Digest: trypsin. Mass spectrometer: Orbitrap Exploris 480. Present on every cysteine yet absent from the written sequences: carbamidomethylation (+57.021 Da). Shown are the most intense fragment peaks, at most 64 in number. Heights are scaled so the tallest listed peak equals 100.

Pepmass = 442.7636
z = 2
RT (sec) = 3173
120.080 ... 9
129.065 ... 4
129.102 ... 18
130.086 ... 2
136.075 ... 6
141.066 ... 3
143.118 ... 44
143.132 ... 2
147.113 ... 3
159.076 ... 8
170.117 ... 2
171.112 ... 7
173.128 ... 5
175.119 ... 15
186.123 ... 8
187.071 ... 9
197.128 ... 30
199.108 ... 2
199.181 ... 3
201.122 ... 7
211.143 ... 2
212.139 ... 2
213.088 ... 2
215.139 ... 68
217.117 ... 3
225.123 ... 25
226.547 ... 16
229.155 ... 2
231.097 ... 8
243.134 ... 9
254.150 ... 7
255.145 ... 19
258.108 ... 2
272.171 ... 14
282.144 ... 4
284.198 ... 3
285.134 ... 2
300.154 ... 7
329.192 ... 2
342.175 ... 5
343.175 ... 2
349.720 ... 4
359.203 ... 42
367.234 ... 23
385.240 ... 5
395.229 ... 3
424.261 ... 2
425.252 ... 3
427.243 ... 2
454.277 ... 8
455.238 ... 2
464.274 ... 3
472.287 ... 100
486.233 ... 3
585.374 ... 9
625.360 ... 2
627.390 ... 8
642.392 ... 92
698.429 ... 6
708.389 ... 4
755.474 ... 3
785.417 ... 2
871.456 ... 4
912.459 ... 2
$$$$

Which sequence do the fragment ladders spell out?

The precursor is at m/z 442.7636, its charge is 2+, and its neutral mass is 883.513 Da.

y ions, from the C-terminus, starting at water plus a proton (19.018):
y1 175.119: +156.101 = R
y2 272.171: +97.052 = P
y3 359.203: +87.032 = S
y4 472.287: +113.084 = L/I
y5 585.374: +113.087 = L/I
y6 642.392: +57.018 = G
y7 755.474: +113.082 = L/I
Last y -> MH+ (whole peptide): 129.05 = E

Starting from a proton (1.007), the b series reads from the N-terminus:
b2 243.134: +242.127 = tentatively E + L/I, or K + N, order unknown
b3 300.154: +57.020 = G

Answer: the peptide is ELGILSPR, with calculated mass 883.513 Da. The mass differences alone cannot distinguish L from I.

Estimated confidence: very high, 99%
Peaks accounted for:
175.119	y1 +R
272.171	y2 +P
359.203	y3 +S
472.287	y4 +L
585.374	y5 +I
642.392	y6 +G
755.474	y7 +L
243.134	b2 +EL
300.154	b3 +G
255.145	y2-NH3
342.175	y3-NH3
454.277	y4-H2O
625.360	y6-NH3
225.123	b2-H2O
282.144	b3-H2O
395.229	b4-H2O
215.139	a2
143.118	int. LG-CO
171.112	int. LG
173.128	int. LS-CO
201.122	int. LS
284.198	int. LGI